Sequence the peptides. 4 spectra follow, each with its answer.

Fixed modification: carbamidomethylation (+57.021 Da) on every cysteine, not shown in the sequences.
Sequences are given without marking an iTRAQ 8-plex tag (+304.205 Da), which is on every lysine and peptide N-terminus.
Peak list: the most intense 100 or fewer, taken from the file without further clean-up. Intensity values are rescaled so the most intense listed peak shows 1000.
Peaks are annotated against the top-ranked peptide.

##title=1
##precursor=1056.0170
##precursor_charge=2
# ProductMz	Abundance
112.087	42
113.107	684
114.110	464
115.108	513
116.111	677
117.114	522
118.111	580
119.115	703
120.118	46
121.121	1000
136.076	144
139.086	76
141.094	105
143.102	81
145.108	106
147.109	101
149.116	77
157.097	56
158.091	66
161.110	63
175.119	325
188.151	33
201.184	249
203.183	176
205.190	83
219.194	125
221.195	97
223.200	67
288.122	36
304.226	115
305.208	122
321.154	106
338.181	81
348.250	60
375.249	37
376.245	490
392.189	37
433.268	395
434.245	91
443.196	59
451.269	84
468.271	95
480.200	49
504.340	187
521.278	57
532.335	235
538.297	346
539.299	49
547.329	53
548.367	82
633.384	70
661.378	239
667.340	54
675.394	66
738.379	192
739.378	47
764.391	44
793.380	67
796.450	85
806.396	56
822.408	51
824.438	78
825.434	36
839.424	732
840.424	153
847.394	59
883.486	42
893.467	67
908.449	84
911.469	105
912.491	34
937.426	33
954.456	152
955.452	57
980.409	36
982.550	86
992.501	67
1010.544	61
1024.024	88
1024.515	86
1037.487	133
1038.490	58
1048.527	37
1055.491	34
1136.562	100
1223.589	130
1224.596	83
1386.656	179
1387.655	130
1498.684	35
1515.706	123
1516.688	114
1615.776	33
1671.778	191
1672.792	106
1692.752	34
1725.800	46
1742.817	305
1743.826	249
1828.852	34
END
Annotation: 112.09 R-NH3 immonium; 113.11 reporter; 114.11 reporter; 115.11 reporter; 116.11 reporter; 117.11 reporter; 118.11 reporter; 119.12 reporter; 120.12 reporter; 121.12 reporter; 136.08 Y immonium; 157.10 int. GV; 158.09 y1-NH3; 175.12 y1; 321.15 y2-NH3; 338.18 y2; 348.25 a1; 376.25 b1; 433.27 b2; 434.25 y3-NH3; 451.27 y3; 504.34 a3; 521.28 y4-NH3; 532.34 b3; 538.30 y4; 539.30 y4 iso1; 633.38 a4; 661.38 b4; 667.34 y5; 738.38 y6; 739.38 y6 iso1; 796.45 a5; 822.41 y7-NH3; 824.44 b5; 825.43 b5 iso1; 839.42 y7; 840.42 y7 iso1; 883.49 a6; 893.47 b6-H2O; 911.47 b6; 937.43 y8-NH3; 954.46 y8; 955.45 y8 iso1; 982.55 a7; 1010.54 b7; 1037.49 y9-CH4SO; 1038.49 y9-CH4SO iso1; 1136.56 y10-CH4SO; 1223.59 y11-CH4SO; 1224.60 y11-CH4SO iso1; 1386.66 y12-CH4SO; 1387.66 y12-CH4SO iso1; 1671.78 y15-CH4SO; 1672.79 y15-CH4SO iso1
First choice: AGVEYSVM(+15.99)DTAESLYR (confidence 0.99)
Error: -0.0 ppm | Backbone bonds with an ion: 15 of 15 | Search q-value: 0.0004 | Observed mass: 2110.019 Da

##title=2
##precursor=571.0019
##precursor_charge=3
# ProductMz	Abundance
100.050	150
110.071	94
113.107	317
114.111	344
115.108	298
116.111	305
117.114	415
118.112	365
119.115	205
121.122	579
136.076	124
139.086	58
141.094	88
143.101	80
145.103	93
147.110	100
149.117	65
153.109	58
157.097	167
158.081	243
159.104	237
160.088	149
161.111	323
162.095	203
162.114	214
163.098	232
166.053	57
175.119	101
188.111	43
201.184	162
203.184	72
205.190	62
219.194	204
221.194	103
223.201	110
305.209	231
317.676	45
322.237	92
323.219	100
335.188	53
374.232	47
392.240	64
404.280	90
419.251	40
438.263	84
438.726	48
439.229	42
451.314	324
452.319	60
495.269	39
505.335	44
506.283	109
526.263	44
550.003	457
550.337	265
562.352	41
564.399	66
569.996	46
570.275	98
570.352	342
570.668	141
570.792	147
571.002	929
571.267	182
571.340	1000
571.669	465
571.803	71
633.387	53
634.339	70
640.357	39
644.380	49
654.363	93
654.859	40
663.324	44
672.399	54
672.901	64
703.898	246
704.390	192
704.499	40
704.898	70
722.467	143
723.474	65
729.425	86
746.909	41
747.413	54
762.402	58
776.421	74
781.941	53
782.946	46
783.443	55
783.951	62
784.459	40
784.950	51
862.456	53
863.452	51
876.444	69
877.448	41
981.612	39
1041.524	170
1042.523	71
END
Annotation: 113.11 reporter; 114.11 reporter; 115.11 reporter; 116.11 reporter; 117.11 reporter; 118.11 reporter; 119.12 reporter; 121.12 reporter; 305.21 intact tag; 392.24 b1; 451.31 y1; 452.32 y1 iso1; 506.28 b2; 564.40 y2; 571.00 p(3+); 571.34 p(3+) iso1; 571.67 p(3+) iso2; 634.34 b3; 722.47 y4; 723.47 y4 iso1; 762.40 b4; 876.44 b5; 877.45 b5 iso1
First choice: SNQQNLGTIK (confidence 0.90)
Error: -2.7 ppm | Backbone bonds with an ion: 8 of 9 | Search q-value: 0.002 | Observed mass: 1709.984 Da

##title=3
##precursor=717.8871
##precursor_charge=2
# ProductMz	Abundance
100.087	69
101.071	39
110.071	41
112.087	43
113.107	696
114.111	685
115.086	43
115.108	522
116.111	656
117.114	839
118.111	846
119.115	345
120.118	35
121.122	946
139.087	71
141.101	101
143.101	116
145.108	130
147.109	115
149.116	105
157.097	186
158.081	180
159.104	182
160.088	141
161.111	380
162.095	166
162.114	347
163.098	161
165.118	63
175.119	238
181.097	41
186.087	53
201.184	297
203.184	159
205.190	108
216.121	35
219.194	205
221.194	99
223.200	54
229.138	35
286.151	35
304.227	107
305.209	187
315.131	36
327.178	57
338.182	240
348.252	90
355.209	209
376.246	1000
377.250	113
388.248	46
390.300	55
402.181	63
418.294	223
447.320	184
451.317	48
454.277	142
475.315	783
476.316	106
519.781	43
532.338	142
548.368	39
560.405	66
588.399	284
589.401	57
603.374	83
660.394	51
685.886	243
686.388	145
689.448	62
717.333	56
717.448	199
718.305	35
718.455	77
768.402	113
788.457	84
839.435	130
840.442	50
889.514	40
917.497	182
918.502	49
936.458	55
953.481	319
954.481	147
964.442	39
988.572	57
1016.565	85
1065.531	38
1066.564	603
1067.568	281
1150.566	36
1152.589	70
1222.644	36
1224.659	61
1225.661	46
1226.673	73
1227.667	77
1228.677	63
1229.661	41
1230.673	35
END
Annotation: 101.07 Q immonium; 112.09 R-NH3 immonium; 113.11 reporter; 114.11 reporter; 115.11 reporter; 116.11 reporter; 117.11 reporter; 118.11 reporter; 119.12 reporter; 120.12 reporter; 121.12 reporter; 175.12 y1; 305.21 intact tag; 355.21 y3-CH4SO; 390.30 a1; 402.18 y3-NH3; 418.29 b1; 454.28 y4-CH4SO; 532.34 b2; 603.37 b3; 660.39 b4; 685.89 p-CH4SO(2+); 686.39 p-CH4SO(2+) iso1; 768.40 y7-CH4SO; 788.46 b5; 839.44 y8-CH4SO; 840.44 y8-CH4SO iso1; 917.50 b6; 918.50 b6 iso1; 953.48 y9-CH4SO; 954.48 y9-CH4SO iso1; 988.57 a7; 1016.57 b7
First choice: LNAGQEVPM(+15.99)R (confidence 0.90)
Error: -0.5 ppm | Backbone bonds with an ion: 8 of 9 | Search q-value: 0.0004 | Observed mass: 1433.760 Da

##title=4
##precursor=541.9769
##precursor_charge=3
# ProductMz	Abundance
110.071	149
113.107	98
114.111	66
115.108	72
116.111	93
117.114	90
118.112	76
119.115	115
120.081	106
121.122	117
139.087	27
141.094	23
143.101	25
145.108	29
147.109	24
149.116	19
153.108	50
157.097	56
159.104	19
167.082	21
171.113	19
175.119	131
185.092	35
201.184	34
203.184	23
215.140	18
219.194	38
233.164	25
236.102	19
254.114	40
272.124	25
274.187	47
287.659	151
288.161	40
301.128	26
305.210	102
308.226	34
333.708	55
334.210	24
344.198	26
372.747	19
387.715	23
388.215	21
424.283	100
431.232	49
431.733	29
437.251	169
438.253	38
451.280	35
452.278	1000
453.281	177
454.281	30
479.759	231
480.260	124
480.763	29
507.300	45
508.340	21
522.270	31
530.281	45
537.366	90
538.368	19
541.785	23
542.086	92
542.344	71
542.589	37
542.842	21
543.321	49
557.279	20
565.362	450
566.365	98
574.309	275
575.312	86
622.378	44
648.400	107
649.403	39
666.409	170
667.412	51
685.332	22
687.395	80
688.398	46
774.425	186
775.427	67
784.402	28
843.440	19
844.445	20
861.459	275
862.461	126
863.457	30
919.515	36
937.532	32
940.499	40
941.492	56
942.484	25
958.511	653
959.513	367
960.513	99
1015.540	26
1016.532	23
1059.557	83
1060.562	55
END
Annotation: 110.07 H immonium; 113.11 reporter; 114.11 reporter; 115.11 reporter; 116.11 reporter; 117.11 reporter; 118.11 reporter; 119.12 reporter; 121.12 reporter; 157.10 int. PS-CO; 167.08 int. PS-H2O; 175.12 y1; 185.09 int. PS; 215.14 int. IT; 254.11 int. PSS-H2O; 272.12 int. PSS; 274.19 y2; 287.66 y4(2+); 288.16 y4(2+) iso1; 301.13 int. HY; 305.21 intact tag; 344.20 y5(2+); 387.72 y6(2+); 388.22 y6(2+) iso1; 424.28 a1; 431.23 y7(2+); 431.73 y7(2+) iso1; 437.25 y3; 438.25 y3 iso1; 452.28 b1; 453.28 b1 iso1; 454.28 b1 iso2; 479.76 y8(2+); 480.26 y8(2+) iso1; 480.76 y8(2+) iso2; 522.27 int. PSSLH; 530.28 y9(2+); 537.37 a2; 538.37 a2 iso1; 557.28 y4-NH3; 565.36 b2; 566.37 b2 iso1; 574.31 y4; 575.31 y4 iso1; 648.40 b3-H2O; 649.40 b3-H2O iso1; 666.41 b3; 667.41 b3 iso1; 685.33 int. PSSLHY; 687.40 y5; 688.40 y5 iso1; 774.43 y6; 775.43 y6 iso1; 843.44 y7-H2O; 844.45 y7-H2O iso1; 861.46 y7; 862.46 y7 iso1; 863.46 y7 iso2; 919.52 b6-H2O; 937.53 b6; 940.50 y8-H2O; 941.49 y8-NH3; 958.51 y8; 959.51 y8 iso1; 960.51 y8 iso2; 1059.56 y9; 1060.56 y9 iso1
First choice: FITPSSLHYVR (confidence 0.99)
Error: +0.1 ppm | Backbone bonds with an ion: 10 of 10 | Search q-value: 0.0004 | Observed mass: 1622.909 Da

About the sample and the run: Material from Phaeodactylum tricornutum was analysed. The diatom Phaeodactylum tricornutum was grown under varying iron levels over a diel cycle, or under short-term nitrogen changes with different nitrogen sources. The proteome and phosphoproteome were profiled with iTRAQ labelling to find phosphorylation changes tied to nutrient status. Protease used: trypsin. Measured on LTQ Orbitrap Velos.